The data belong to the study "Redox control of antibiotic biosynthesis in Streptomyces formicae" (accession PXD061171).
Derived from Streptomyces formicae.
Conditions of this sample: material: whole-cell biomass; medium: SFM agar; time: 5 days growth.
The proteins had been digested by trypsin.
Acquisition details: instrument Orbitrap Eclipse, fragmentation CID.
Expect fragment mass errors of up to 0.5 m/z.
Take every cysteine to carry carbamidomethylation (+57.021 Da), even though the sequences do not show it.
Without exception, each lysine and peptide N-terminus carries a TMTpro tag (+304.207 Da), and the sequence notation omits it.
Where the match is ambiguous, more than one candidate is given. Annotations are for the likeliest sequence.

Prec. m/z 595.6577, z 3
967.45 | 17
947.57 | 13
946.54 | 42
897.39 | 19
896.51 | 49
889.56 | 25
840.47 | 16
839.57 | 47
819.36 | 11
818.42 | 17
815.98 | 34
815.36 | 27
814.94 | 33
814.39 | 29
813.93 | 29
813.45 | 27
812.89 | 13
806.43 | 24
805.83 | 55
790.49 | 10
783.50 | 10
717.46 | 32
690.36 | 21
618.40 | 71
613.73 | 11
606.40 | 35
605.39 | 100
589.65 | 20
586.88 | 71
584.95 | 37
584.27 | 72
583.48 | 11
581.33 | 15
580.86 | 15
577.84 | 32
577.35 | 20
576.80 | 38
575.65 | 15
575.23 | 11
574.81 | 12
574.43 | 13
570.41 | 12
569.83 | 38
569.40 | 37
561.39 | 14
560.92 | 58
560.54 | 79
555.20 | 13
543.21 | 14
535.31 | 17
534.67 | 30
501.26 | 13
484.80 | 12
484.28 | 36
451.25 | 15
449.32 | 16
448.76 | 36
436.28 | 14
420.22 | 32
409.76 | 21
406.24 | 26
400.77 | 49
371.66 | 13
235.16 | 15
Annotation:
y(5)	605.39
y(11)(2+)	584.27
b(3)	618.40
b(13)(2+)	805.83
y(8)	896.51
y(7)	839.57
b(7)	946.54
y(8)(2+)	448.76
y(9)(2+)	484.28
y(5) isotope	606.40
b(4)	717.46
y(7)(2+)	420.22
b(1)	406.24
b(6)	889.56
y(13)(2+)	690.36
precursor-18(3+)	589.65
y(8) isotope	897.39
b(5)	818.42
y(7) isotope	840.47
b(7) isotope	947.57
b(5) isotope	819.36
a(5)	790.49
Call: TPDVTAGPHPYAVR, 99%
Elemental formula: C74[13C]7H126N20[15N]2O23 | Error: -1.6 ppm | Explained intensity: 43% | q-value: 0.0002 | Precursor neutral mass: 1783.951 Da | Residues the ladder does not order: P2-D3, P8-H9, P10-V13